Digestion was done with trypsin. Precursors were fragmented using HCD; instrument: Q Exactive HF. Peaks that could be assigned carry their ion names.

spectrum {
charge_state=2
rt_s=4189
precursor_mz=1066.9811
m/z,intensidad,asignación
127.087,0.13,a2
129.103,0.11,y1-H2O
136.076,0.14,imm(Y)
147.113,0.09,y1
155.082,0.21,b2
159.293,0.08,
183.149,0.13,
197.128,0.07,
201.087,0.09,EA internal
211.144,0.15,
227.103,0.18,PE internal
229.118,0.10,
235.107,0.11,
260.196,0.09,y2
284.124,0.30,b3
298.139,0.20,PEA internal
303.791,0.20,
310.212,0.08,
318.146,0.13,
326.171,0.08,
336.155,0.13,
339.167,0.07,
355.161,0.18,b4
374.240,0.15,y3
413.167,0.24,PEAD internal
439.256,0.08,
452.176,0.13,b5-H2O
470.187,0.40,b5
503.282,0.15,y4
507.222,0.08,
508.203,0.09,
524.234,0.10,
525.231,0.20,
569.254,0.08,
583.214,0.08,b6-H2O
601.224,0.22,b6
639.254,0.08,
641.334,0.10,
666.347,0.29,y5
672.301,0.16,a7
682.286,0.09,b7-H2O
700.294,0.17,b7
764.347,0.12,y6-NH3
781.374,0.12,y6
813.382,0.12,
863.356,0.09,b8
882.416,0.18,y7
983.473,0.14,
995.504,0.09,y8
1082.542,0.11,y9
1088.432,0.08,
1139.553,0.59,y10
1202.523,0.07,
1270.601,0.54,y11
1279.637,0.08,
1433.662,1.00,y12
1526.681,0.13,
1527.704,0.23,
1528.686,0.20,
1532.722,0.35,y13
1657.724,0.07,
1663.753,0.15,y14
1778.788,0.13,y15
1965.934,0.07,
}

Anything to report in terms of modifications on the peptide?
None to report.

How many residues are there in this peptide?
Peptide length = 19 residues.

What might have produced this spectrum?
GPEADMVYMGSLTDYENLK [secure]